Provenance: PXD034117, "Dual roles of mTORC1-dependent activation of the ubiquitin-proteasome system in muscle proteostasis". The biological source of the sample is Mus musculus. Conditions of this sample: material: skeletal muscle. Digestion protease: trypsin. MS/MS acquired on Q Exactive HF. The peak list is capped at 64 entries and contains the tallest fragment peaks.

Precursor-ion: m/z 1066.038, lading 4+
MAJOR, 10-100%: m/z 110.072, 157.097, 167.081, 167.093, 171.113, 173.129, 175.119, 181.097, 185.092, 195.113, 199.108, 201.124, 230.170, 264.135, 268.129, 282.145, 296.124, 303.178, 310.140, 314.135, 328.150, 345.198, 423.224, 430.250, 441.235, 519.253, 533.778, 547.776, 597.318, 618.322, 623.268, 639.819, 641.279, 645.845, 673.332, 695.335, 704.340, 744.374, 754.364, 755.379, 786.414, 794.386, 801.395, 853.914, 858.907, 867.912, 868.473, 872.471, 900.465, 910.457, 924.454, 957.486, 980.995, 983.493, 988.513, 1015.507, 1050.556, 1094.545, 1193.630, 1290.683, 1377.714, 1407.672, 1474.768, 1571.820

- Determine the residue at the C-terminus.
  R, that is, arginine.

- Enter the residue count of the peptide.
  The peptide is 39 residues long.

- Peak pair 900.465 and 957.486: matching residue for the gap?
  The interval measures 57.021 and matches glycine (G), residue mass 57.021.

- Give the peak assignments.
  imm(H)	110.072
internal GV	157.097
internal PS-H2O	167.081
internal PT-CO	171.113
internal LS-CO	173.129
y1	175.119
internal PT-H2O	181.097
internal PS	185.092
internal PP	195.113
internal PT	199.108
internal LS	201.124
cleaved tag	230.170
internal SPP-H2O	264.135
internal SPP	282.145
internal PSE-H2O	296.124
y3	303.178
internal EPT-H2O	310.140
internal PSE	314.135
internal EPT	328.150
internal PPLD	423.224
b2	430.250
internal PTEI	441.235
y5	519.253
b9++	547.776
y11++	597.318
y6	618.322
b11++	639.819
internal PSEPTE	641.279
y12++	645.845
b4	673.332
b12-H2O++	695.335
b12++	704.340
b5	744.374
y7	755.379
y15++	786.414
b14-H2O++	794.386
b6	801.395
b15-H2O++	858.907
b15++	867.912
y8	868.473
a7	872.471
b7	900.465
b16++	924.454
b8	957.486
b17++	980.995
y9	983.493
b18-H2O++	1015.507
b9	1094.545
y11	1193.630
y12	1290.683
y13	1377.714
b12	1407.672
y14	1474.768
y15	1571.820

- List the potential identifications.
  (tmt)-AENEAGVGHPSEPTEILSIEDPTSPPSPPLDLHVTDAGR
Confidence: 0.99

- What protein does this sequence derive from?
  Titin (Ttn, A2ASS6), residues 16049 to 16087.

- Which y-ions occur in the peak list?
  y1, y3, y5, y6, y7, y8, y9, y11, y12, y13, y14 and y15.

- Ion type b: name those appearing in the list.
  b2, b4, b5, b6, b7, b8, b9, b11, b12, b15, b16 and b17.

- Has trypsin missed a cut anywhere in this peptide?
  It has none.